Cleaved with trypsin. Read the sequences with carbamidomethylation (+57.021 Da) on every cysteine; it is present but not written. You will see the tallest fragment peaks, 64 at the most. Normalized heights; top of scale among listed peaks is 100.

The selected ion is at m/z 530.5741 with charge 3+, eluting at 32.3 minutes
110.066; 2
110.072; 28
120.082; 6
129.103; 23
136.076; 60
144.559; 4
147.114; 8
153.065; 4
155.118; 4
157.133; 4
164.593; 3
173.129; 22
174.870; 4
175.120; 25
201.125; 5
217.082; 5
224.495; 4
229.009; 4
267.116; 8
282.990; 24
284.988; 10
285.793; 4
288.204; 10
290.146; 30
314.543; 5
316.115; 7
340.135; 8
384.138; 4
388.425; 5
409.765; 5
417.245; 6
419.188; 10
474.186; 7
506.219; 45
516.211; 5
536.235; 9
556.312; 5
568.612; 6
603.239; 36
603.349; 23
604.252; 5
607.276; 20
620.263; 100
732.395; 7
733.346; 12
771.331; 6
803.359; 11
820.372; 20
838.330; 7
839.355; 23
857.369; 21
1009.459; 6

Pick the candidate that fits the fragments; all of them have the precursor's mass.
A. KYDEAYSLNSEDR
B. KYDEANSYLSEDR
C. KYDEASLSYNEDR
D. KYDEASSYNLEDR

A: KYDEAYSLNSEDR. Count the b and y ions that match: 10 for A, 6 for B, 6 for C and 5 for D.

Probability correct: 0.99
Fragment annotation: y_1+ at 175.12, y_2+ at 290.15, y_3+ at 419.19, y_4+ at 506.22, y_5+ at 620.26, y_6+ at 733.35, y_7+ at 820.37, b_4+ at 536.24, b_5+ at 607.28, b_7+ at 857.37, y_5-NH3+ at 603.24, y_7-NH3+ at 803.36, b_7-H2O+ at 839.36, int SL-CO at 173.13, int SL at 201.13, int SE at 217.08, int DEA at 316.12, imm(Y) at 136.08